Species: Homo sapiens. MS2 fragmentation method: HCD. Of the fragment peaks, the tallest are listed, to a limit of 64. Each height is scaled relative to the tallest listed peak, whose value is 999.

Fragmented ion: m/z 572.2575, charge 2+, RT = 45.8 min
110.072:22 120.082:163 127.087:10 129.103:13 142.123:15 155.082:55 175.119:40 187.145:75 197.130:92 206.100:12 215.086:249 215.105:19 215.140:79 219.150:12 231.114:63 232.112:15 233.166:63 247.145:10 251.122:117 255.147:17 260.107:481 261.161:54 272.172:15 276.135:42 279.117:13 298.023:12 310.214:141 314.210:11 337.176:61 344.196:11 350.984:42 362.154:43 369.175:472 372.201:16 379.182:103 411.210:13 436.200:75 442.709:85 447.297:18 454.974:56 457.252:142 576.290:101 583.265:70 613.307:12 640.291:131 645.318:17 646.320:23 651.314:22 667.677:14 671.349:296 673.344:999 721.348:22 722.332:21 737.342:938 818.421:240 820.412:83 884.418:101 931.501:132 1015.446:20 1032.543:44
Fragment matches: 175.119 y(1), 379.182 y(3), 436.200 y(4), 583.265 y(5), 640.291 y(6), 737.342 y(7), 369.175 y(7)++, 884.418 y(8), 442.709 y(8)++, 1015.446 y(9), 260.107 b(3), 362.154 y(3)-NH3, 372.201 y(4)-CH4SO, 576.290 y(6)-CH4SO, 673.344 y(7)-CH4SO, 337.176 y(7)-CH4SO++, 820.412 y(8)-CH4SO, 232.112 a(3), 127.087 internal PG-CO, 155.082 internal PG, 251.122 internal MF-CO, 279.117 internal MF, 120.082 imm. F
Putative peptide: GAMFPGFGGM[+15.9949]R, 0.99
Elemental formula: C50H74N14O13S2
Monoisotopic mass: 1142.5001 Da
Precursor mass error: +0.3 ppm
Intensity explained: 66%
Protein: Ameloblastin (AMBN, Q9NP70)
Position in protein: 276-286
Taxon: Homo sapiens
Order not shown by the fragments: G1-A2, G9-M10